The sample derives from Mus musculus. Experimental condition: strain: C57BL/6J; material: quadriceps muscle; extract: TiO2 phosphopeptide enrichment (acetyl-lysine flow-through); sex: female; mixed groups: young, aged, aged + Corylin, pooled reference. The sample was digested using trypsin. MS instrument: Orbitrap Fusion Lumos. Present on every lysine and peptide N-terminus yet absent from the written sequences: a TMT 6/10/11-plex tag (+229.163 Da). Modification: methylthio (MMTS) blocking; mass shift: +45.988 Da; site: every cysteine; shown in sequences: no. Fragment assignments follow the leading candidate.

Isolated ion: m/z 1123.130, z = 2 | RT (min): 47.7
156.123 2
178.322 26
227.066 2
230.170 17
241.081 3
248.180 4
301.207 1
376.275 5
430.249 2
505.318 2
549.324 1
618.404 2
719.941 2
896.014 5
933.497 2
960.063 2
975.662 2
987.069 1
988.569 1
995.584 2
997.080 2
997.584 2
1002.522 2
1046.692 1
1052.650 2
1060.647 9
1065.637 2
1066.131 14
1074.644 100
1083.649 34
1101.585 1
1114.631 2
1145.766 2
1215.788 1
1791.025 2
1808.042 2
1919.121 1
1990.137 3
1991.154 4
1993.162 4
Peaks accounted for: intact tag at 230.17 | y1+ at 376.28 | b7-H3PO4+ at 1002.52 | b6+ at 933.50 | y2+ at 505.32 | b2+ at 430.25 | y6+ at 1145.77 | y3+ at 618.40 | y4+ at 975.66 | y5+ at 1046.69 | b1+ at 301.21 | a3+ at 549.32 | b8-H3PO4+ at 1101.59
ID: AEFAERS(+79.97)VAKLEK
Confidence in the match: strong
PTMs: phosphorylation on S7 | Calculated monoisotopic mass: 2244.2488 Da | Backbone bonds with an ion: 9 of 12 | Residues whose order the peaks leave open: F3-R6